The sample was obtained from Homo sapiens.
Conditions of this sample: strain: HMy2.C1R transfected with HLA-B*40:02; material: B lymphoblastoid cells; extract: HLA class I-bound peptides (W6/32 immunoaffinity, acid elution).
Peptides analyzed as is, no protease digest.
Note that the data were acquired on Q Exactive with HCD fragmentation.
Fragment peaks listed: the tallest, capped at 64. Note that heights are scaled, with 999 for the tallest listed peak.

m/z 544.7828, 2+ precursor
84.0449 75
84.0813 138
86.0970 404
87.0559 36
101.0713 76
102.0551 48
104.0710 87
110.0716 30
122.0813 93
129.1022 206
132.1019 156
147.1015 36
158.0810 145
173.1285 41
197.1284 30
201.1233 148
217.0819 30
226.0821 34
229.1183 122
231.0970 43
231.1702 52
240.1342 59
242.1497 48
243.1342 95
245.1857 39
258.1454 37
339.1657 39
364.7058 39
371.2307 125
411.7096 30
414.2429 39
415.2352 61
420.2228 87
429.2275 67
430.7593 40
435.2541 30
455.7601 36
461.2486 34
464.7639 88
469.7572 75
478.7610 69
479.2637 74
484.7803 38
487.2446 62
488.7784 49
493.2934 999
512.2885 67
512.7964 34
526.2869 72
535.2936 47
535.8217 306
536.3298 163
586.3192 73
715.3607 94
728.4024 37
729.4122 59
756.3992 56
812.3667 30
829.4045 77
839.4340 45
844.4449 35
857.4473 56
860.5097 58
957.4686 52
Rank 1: KELSQENQL
P(correct): 0.99
Modifications: none
Share of listed intensity explained: 28%
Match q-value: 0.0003
Protein's organism: Homo sapiens
Measured neutral mass: 1087.551 Da
Stretches of unproven order: K1-E2, S4-Q5
Matched peaks: Imm-E-H2O (84.04); Imm-K-NH3 (84.08); Imm-L/I (86.10); Imm-N (87.06); Imm-Q (101.07); Imm-E (102.06); y1 (132.10); b2-H2O (240.13); y2-H2O (242.15); y2-NH3 (243.13); b2 (258.15); b3 (371.23); b5 (586.32); b6 (715.36); b7 (829.40); b8 (957.47)